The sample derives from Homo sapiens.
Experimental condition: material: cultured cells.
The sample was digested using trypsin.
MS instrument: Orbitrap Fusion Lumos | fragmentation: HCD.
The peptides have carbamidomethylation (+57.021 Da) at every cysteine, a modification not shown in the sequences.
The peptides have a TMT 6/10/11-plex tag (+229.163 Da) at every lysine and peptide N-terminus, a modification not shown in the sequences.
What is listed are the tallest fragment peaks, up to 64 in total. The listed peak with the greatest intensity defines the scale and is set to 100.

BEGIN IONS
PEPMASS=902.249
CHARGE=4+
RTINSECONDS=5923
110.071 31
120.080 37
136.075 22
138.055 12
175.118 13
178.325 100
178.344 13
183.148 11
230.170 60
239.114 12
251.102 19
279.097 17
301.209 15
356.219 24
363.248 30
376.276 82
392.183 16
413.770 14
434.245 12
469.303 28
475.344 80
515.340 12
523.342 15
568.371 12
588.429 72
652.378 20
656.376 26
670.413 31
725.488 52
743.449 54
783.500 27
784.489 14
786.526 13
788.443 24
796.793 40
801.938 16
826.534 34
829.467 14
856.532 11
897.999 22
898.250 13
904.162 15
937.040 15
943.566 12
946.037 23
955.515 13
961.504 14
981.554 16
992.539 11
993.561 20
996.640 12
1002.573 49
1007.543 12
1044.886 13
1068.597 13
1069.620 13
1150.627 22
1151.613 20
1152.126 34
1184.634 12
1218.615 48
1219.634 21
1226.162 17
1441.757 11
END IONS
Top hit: ATILDLSCN[+0.9840]KLTTLPSDFCGLTHLVK (prob. 99%)
Modifications: deamidation on N9
Molecular formula: C152[13C]12H272N35[15N]3O47S2
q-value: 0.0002
Protein match: Leucine-rich repeat-containing protein 59 (LRRC59, Q96AG4)
Location: 41-66
Observed mass: 3604.967 Da
Order not shown by the fragments: T2-I3, L4-D5, C8-N9, L11-T13, P15-D17, F18-C19, G20-L21
Ions assigned: H immonium (110.071) | F immonium (120.080) | cleaved tag (230.170) | int. TH (239.114) | b1 (301.209) | y4²⁺ (363.248) | y1 (376.276) | y5²⁺ (413.770) | y2 (475.344) | b3 (515.340) | y3 (588.429) | y9²⁺ (652.378) | y4 (725.488) | b5 (743.449) | b10²⁺ (788.443) | y17³⁺ (796.793) | y12²⁺ (801.938) | y5 (826.534) | b6 (856.532) | precursor-NH3⁴⁺ (897.999) | precursor-NH3⁴⁺ iso1 (898.250) | b13-H2O²⁺ (937.040) | b7 (943.566) | b13²⁺ (946.037) | b14-H2O²⁺ (993.561) | y7 (996.640) | b14²⁺ (1002.573) | y16-NH3²⁺ (1007.543) | b17²⁺ (1152.126) | b9 (1218.615)